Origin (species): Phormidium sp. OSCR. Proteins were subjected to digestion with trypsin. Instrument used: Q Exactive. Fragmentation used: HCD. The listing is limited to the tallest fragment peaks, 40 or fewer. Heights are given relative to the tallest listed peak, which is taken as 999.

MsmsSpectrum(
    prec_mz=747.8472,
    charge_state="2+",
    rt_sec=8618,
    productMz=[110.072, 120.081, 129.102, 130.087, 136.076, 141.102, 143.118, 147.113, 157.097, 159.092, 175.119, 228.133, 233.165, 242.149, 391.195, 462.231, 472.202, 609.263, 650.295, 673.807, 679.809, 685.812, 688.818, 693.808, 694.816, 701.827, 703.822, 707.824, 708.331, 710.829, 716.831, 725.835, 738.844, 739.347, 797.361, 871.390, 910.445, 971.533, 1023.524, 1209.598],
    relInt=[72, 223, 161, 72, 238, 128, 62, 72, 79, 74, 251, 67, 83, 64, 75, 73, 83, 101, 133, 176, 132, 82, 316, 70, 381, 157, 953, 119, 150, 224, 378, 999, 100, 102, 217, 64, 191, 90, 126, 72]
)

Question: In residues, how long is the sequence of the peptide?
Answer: 13 residues long.

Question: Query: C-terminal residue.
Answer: R, arginine.

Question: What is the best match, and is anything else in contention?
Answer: (pyro)-QLLGNDYVM(ox)ASER 0.99

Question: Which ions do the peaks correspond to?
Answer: 175.119 [y1+], 391.195 [y3+], 462.231 [y4+], 609.263 [y5+], 708.331 [y6+], 871.390 [y7+], 738.844 [precursor-H2O++], 739.347 [precursor-NH3++], 136.076 [imm. Y]

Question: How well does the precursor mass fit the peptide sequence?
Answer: The mass error is -1.5 ppm, as the calculated m/z is 747.8483.

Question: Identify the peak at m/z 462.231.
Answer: For m/z 462.231, the assignment is y4+: the last 4 residues (ASER), charge 1+.

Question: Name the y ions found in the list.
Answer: y1, y3, y4, y5, y6 and y7.